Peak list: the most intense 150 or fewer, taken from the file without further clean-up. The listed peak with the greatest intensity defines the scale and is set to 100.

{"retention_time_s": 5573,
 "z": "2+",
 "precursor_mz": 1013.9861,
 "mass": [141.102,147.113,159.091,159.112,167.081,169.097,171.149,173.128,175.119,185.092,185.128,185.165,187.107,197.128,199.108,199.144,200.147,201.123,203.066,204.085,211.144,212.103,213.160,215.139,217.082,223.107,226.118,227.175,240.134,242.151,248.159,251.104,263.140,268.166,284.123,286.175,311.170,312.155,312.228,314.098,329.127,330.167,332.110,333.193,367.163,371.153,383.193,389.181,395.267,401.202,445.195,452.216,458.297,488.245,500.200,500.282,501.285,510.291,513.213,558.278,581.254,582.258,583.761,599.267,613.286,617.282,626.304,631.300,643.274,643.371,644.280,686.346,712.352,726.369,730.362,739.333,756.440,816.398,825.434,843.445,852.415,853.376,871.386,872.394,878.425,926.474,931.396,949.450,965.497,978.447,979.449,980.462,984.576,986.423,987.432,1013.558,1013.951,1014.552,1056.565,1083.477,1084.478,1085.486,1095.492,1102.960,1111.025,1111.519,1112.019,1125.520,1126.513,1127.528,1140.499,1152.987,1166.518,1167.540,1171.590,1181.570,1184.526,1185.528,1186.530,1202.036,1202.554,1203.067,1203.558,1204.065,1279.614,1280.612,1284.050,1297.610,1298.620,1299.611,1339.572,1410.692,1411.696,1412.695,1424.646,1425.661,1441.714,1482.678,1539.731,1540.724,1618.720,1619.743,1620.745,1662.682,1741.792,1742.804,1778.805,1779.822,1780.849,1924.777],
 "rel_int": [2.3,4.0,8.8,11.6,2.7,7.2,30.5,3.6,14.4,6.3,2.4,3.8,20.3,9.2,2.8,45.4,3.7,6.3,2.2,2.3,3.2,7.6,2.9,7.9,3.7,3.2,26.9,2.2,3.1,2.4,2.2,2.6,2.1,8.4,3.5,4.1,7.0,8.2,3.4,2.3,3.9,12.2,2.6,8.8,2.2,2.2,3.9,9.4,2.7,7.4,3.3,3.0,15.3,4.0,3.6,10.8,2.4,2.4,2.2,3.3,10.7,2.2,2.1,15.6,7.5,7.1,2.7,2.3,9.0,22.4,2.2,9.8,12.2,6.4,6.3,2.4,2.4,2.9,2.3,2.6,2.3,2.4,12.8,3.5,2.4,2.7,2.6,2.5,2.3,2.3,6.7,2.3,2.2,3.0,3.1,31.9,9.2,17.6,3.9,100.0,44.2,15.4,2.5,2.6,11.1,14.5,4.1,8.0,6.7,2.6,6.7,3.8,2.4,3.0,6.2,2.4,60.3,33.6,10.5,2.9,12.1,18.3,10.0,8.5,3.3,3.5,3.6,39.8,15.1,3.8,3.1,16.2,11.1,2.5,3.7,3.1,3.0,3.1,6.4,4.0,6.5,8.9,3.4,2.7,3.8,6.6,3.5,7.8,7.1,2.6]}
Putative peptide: SVVDSELLTPDLDSMYSR [0.99]
PTMs: none
Theoretical neutral mass: 2025.9565 Da
Source protein: Uncharacterized protein (GL50803_009894, A8BQ40)
Residues: 337-354
Species: Giardia intestinalis
Termini: one end was not made by the enzyme
Stretches of unproven order: S1-V2, L12-S17
Fragment annotation: y1 = 175.119; y7 = 871.386; y8 = 986.423; y9 = 1083.477; y10 = 1184.526; y11 = 1297.610; y12 = 1410.692; y13 = 1539.731; y15 = 1741.792; b2 = 187.107; b3 = 286.175; b4 = 401.202; b6 = 617.282; b7 = 730.362; b8 = 843.445; y7-18 = 853.376; y10-18 = 1166.518; y10-18^2 = 583.761; b2-18 = 169.097; b3-18 = 268.166; b4-18 = 383.193; b6-18 = 599.267; b7-18 = 712.352; b8-18 = 825.434; b9-18 = 926.474; a2 = 159.112; VV-28 internal = 171.149; LT-18 internal = 197.128; TP internal = 199.108; VV internal = 199.144; DS internal = 203.066; LT internal = 215.139; SE internal = 217.082; YS-28 internal = 223.107; LL internal = 227.175; YS internal = 251.104; SEL-18 internal = 312.155; DSE-18 internal = 314.098; SEL internal = 330.167; DSE internal = 332.110; DSEL internal = 445.195; VV internal M+1 = 200.147; y7 M+1 = 872.394; y8 M+1 = 987.432; y9 M+1 = 1084.478; y9 M+2 = 1085.486; y10 M+1 = 1185.528; y10 M+2 = 1186.530; y11 M+1 = 1298.620; y12 M+1 = 1411.696; y12 M+2 = 1412.695; y13 M+1 = 1540.724; y15 M+1 = 1742.804

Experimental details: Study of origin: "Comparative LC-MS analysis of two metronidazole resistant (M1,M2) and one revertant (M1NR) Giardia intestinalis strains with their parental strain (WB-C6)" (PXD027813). Material from Giardia lamblia ATCC 50803 was analysed. Proteomic comparison of two UV-mutagenesis-derived, in vitro selected metronidazole-resistant Giardia intestinalis lines (M1, M2) and a spontaneous sensitive revertant (M1NR) with their parental line WB-C6, to find changes underlying metronidazole resistance. Four replicates per line were grown without metronidazole; M1 was also grown with 20 µM metronidazole. The sample: material: trophozoite cells; medium: TYI-S-33; strain: WB-C6; genotype: parental, metronidazole sensitive. Enzyme: trypsin. MS/MS on Q Exactive Plus, fragmentation by HCD.